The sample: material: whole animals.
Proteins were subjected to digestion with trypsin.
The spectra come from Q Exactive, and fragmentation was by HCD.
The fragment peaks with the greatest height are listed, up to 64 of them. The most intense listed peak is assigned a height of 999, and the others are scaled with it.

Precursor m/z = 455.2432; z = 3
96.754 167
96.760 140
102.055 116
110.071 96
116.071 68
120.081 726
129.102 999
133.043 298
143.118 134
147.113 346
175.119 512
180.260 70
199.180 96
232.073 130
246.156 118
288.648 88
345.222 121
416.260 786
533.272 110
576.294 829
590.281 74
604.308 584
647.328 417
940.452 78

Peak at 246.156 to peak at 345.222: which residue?
The spacing of 99.066 matches valine (V), whose residue mass is 99.068.

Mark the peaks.
- Imm-F, 120.081
- Imm-C(cam), 133.043
- y1, 175.119
- int(AC[+57.0215]), 232.073
- y2, 246.156
- y5++, 288.648
- y3, 345.222
- y4, 416.260
- b5, 533.272
- y5, 576.294
- b6, 604.308
- y6, 647.328

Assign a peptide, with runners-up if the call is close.
- KADAFALAC[+57.0215]AVAR - 99%

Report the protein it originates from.
Cytosol aminopeptidase domain-containing protein (TRIADDRAFT_37059, B3RJ17, Trichoplax adhaerens), residues 120 to 132.

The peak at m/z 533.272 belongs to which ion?
The m/z 533.272 peak is b5, meaning the first 5 residues (KADAF), charge 1+.

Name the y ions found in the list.
y1, y2, y3, y4, y5 and y6.